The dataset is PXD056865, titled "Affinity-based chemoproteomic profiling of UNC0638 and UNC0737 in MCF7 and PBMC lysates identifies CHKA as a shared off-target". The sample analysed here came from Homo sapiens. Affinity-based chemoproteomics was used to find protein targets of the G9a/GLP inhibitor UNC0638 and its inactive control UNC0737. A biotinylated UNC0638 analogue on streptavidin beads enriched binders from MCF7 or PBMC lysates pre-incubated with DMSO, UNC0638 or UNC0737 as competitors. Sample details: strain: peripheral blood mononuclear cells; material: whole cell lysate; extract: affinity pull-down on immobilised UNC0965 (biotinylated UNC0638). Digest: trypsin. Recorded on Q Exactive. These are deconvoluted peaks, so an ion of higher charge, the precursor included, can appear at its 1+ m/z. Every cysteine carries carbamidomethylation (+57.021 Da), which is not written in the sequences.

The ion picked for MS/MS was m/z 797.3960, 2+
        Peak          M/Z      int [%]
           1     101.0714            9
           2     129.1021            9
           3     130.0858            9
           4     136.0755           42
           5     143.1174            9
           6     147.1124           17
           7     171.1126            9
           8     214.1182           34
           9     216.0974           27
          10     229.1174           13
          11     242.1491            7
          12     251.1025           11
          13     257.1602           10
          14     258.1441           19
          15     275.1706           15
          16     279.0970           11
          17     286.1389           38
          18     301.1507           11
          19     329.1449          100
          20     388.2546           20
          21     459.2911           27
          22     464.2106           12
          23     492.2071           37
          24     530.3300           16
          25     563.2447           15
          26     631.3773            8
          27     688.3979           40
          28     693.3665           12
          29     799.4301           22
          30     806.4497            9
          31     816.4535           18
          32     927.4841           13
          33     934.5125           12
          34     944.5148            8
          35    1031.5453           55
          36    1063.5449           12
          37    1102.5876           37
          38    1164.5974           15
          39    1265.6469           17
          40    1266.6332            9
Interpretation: [+43.0058]-GLDYASQQGTAALQK
Assignment confidence: 90%
Modified residues: carbamylation on the N-terminus
Chemical formula: C67H108N20O25
Calculated mass: 1592.7794 Da
Mass error: -1.3 ppm
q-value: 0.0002
From protein: Bactericidal permeability-increasing protein (BPI, P17213)
Taxon: Homo sapiens
Observed mass: 1592.777 Da
Peak labels:
mz,ion
101.0714,immonium Q
129.1021,y1-H2O
130.0858,y1-NH3
136.0755,immonium Y
147.1124,y1
214.1182,b2
216.0974,internal SQ
229.1174,internal LD
242.1491,internal LQ
251.1025,internal DY-CO
257.1602,y2-H2O
258.1441,y2-NH3
275.1706,y2
279.0970,internal DY
301.1507,a3
329.1449,b3
388.2546,y3
459.2911,y4
464.2106,a4
492.2071,b4
530.3300,y5
563.2447,b5
631.3773,y6
688.3979,y7
799.4301,y8-NH3
816.4535,y8
927.4841,y9-NH3
944.5148,y9
1031.5453,y10
1102.5876,y11
1265.6469,y12